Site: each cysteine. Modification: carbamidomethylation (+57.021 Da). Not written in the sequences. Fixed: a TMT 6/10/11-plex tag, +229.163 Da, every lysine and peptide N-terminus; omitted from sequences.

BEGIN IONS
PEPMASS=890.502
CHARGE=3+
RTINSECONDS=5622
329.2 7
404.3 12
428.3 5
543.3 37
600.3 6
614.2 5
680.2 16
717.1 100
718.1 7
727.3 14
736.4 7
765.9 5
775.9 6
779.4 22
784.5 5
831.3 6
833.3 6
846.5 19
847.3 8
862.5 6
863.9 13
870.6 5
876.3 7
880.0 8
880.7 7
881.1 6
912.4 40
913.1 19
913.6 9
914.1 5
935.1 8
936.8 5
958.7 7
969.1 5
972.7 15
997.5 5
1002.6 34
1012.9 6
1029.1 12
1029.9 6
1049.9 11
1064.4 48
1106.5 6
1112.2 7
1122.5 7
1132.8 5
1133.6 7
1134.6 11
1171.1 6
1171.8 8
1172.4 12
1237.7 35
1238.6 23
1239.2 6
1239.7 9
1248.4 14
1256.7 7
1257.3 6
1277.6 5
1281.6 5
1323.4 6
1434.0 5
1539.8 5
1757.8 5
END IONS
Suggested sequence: VVN[Deamidated]ALGQPIDGKGDIITDQTR 0.98
Modifications: deamidation on N3; Calculated monoisotopic mass: 2668.4801 Da; Intensity explained: 51%; Protein: ATP synthase subunit alpha (atpA, B1X3Y6); Neutral mass: 2668.484 Da
Fragment assignments: 404.3 y3 +QTR, 846.5 y7, 717.1 y11 2+, 1064.4 y18 2+, 1171.1 y20 2+ +VN[Deamidated], 329.2 b1 +V, 428.3 b2 +V, 543.3 b3 +N[Deamidated], 784.5 b6 +ALG, 1122.5 b9 +QPI, 1237.7 b10 +D, 969.1 b15 2+, 1133.6 b18 2+ +ITD, 1248.4 b20 2+ +QT, 870.6 y14-H2O 2+, 1239.2 b20-H2O 2+, 680.2 y17-H2O 3+ or y10-NH3 2+, 912.4 b7 or b14 2+, 1238.6 b10 isotope

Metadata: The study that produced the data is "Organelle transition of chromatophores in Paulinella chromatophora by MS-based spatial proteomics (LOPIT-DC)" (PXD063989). Taxonomy: Paulinella chromatophora. Recorded for this sample: material: cells; channels: 10 differential centrifugation fractions plus whole cell lysate. Proteolytic enzyme: trypsin. The instrument in this experiment was Orbitrap Fusion Lumos; ions were fragmented by CID. Low-resolution MS/MS; allow 0.5 m/z on fragment masses.